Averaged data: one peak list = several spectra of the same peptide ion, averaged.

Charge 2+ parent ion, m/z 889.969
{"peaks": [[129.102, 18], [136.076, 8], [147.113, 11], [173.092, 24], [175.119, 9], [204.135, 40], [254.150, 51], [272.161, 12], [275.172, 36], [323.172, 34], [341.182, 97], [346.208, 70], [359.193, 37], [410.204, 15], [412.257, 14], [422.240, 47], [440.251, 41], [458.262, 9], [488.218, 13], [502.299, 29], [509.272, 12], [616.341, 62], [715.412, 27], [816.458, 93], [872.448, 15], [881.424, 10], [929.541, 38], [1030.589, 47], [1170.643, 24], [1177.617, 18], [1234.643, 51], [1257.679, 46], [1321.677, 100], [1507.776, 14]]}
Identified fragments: 147.113 -> y1 +K | 204.135 -> y2 +G | 275.172 -> y3 +A | 346.208 -> y4 +A | 502.299 -> y6 +GV | 616.341 -> y7 +N | 715.412 -> y8 +V | 816.458 -> y9 +T | 929.541 -> y10 +I | 1030.589 -> y11 +T | 1177.617 -> y12 +M(+15.99) | 1234.643 -> y13 +G | 1321.677 -> y14 +S | 1507.776 -> y16 +SV | 173.092 -> b2 +AT | 272.161 -> b3 +V | 359.193 -> b4 +S | 458.262 -> b5 +V | 129.102 -> y1-H2O | 1170.643 -> y13-CH4SO | 1257.679 -> y14-CH4SO | 254.150 -> b3-H2O | 341.182 -> b4-H2O | 440.251 -> b5-H2O
Likeliest peptide: ATVSVSGM(+15.99)TITVNGVAAGK
Certainty: firm, 99%
Competing matches: none in contention
PTMs: oxidation on M8; Formula: C74H131N21O27S; Bonds covered: 16 of 18

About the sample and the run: In terms of species, the sample is from Escherichia coli. Fragmented using HCD.